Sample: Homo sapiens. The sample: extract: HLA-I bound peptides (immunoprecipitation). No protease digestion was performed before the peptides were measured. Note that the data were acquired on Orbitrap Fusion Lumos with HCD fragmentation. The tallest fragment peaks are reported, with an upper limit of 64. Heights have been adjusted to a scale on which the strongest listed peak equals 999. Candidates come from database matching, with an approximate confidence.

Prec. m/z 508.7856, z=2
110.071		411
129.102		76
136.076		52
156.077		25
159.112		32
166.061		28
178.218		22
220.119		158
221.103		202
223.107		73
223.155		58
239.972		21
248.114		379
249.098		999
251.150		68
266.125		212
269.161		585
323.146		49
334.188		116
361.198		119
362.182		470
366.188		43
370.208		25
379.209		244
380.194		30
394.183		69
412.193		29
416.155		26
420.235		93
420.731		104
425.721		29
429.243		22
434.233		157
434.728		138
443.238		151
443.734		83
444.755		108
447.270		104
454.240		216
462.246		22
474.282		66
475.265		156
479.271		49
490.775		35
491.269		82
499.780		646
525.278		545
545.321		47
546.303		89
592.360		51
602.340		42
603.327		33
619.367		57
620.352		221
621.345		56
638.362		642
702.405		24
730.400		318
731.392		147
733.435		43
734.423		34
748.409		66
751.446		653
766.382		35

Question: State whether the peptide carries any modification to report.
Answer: No reportable modification.

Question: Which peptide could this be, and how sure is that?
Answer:
#1 QHIIAGQHI [almost certain]

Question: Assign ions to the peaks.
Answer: 249.098 = b2-NH3, 751.446 = y7, 499.780 = prec-H2O^2+, 638.362 = y6, 269.161 = y2, 525.278 = y5, 362.182 = b3-NH3, 110.071 = imm(H), 248.114 = b2-H2O, 730.400 = b7-H2O, 379.209 = b3, 620.352 = b6, 454.240 = y4, 266.125 = b2, 434.233 = b8-H2O^2+, 475.265 = b4-NH3, 443.238 = b8^2+, 434.728 = b8-NH3^2+, 361.198 = b3-H2O, 444.755 = y8^2+, 546.303 = b5-NH3, 394.183 = internal AGQH, 251.150 = y2-H2O, 474.282 = b4-H2O, 748.409 = b7, 592.360 = a6, 323.146 = internal GQH, 545.321 = b5-H2O, 602.340 = b6-H2O, 734.423 = y7-NH3, 603.327 = b6-NH3, 380.194 = y3-NH3, 370.208 = internal IAGQ

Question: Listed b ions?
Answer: b2, b3, b6, b7 and b8.

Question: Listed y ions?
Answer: y2, y4, y5, y6, y7 and y8.